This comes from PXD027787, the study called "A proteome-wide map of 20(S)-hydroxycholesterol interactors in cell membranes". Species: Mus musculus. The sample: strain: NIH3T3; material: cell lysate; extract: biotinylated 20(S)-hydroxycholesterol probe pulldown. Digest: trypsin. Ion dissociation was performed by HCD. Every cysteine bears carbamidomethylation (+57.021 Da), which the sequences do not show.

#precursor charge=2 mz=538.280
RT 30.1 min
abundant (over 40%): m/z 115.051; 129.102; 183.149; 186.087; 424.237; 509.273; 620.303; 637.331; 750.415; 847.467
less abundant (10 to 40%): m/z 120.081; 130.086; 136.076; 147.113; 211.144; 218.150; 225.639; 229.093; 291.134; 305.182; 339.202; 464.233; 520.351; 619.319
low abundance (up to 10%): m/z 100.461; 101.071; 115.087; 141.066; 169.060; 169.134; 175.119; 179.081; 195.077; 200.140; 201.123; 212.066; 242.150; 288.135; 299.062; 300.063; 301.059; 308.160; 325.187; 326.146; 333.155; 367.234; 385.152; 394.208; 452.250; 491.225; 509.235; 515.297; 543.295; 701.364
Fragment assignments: y1+ at 147.113; y2+ at 218.150; y3+ at 305.182; y4+ at 452.250; y5+ at 509.273; y6+ at 637.331; y7+ at 750.415; y8+ at 847.467; y8++ at 424.237; b1+ at 115.051; b2+ at 229.093; b3+ at 326.146; y1-H2O+ at 129.102; y1-NH3+ at 130.086; y2-H2O+ at 200.140; y2-NH3+ at 201.123; y6-H2O+ at 619.319; y6-NH3+ at 620.303; b2-NH3+ at 212.066; int PI-CO at 183.149; int QG at 186.087; int PI at 211.144; int IQ at 242.150; int NPI at 325.187; int QGF at 333.155; int PIQ at 339.202; int PIQGF at 543.295; immonium Q at 101.071; immonium F at 120.081
Shortlist: {"(+43.01)-ANPIQGFSAK": "85%", "none of these": "15%"}
Formula: C47H74N14O15
Matched intensity: 81%
Measured neutral mass: 1074.545 Da
Residues the ladder does not order: none